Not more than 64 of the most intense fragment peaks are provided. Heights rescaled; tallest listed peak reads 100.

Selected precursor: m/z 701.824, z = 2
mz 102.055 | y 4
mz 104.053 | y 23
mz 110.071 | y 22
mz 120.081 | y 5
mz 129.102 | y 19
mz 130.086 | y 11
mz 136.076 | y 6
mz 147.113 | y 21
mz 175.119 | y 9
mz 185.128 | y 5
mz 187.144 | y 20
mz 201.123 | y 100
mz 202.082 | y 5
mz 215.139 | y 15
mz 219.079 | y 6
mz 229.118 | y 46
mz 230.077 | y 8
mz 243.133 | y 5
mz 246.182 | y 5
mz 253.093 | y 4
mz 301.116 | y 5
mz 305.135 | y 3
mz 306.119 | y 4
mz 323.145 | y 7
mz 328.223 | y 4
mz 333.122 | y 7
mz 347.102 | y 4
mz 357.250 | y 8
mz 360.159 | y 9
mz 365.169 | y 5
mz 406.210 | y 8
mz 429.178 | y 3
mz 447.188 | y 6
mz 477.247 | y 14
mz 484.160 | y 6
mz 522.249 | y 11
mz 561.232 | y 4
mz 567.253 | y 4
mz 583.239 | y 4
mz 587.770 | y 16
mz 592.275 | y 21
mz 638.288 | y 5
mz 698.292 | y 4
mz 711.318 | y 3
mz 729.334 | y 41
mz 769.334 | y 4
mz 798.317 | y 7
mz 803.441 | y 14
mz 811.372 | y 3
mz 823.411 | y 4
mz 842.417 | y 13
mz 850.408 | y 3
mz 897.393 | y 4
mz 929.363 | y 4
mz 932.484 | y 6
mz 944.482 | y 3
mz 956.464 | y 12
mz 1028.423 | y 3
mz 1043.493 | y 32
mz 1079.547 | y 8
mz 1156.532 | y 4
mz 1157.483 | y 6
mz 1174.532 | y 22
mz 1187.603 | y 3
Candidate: DIMSNIHDAC[Carbamidomethyl]VK (0.45); else DIMNSIHDAC[Carbamidomethyl]VK (0.25)
Two adjacent residues could be the other way round.
Observed mass: 1401.633 Da
Interpreted peaks (best match):
147.113 y1
246.182 y2
406.210 y3
477.247 y4
592.275 y5
729.334 y6
365.169 y6++
842.417 y7
956.464 y8
1043.493 y9
522.249 y9++
1174.532 y10
587.770 y10++
229.118 b2
360.159 b3
447.188 b4
561.232 b5
811.372 b7
1157.483 b10
129.102 y1-H2O
130.086 y1-NH3
711.318 y6-H2O
1156.532 y10-H2O
429.178 b4-H2O
201.123 a2
202.082 SN internal
219.079 MS internal
253.093 HD internal
333.122 MSN internal
347.102 DAC[Carbamidomethyl] internal
484.160 HDAC[Carbamidomethyl] internal
104.053 immonium M
110.071 immonium H

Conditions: Proteomic analysis of the trypanosomatid Blastocrithidia nonstop (strain p57), which uses an unusual genetic code, was carried out to confirm that in-frame stop codons are translated. there are no comparison groups. Experimental condition: organism: Blastocrithidia nonstop; strain: p57; material: cells; extract: tryptic peptides (FASP). Protein digestion was performed with trypsin. Which instrument and fragmentation? LTQ Orbitrap Elite and HCD.